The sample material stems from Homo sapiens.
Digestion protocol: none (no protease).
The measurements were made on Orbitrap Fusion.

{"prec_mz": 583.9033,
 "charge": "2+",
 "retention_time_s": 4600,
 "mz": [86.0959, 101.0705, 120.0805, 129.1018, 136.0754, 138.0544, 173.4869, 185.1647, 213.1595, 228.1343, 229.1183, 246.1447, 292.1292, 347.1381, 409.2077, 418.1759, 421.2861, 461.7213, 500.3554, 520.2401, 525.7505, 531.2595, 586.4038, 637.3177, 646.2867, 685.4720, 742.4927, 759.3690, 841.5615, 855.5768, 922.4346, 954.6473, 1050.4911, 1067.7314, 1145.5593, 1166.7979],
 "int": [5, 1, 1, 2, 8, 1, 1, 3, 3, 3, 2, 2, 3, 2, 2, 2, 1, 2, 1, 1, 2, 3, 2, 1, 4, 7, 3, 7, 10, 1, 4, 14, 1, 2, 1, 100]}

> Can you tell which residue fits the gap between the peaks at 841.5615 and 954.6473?
Subtraction gives 113.0858, which matches the residue mass of leucine or isoleucine (L/I) (113.0841).

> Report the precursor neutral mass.
1165.792 Da, which is the difference m/z − 1.00728 multiplied by 2.

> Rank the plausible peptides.
- VLIGVGKLLRV [secure, 99%]

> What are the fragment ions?
500.3554  y4+
685.4720  y6+
841.5615  y8+
421.2861  y8++
954.6473  y9+
1067.7314  y10+
213.1595  b2+
185.1647  a2+
1166.7979  precursor+
86.0959  Imm-L/I
Looks chimeric with: AM[Oxidation]QALDIYQV/2 at m/z 584.29, with y2+ 246.1447, b3+ 347.1381, y3+ 409.2077, b4+ 418.1759, b5+ 531.2595, y5+ 637.3177, b6+ 646.2867, b7+ 759.3690, b8+ 922.4346, b9+ 1050.4911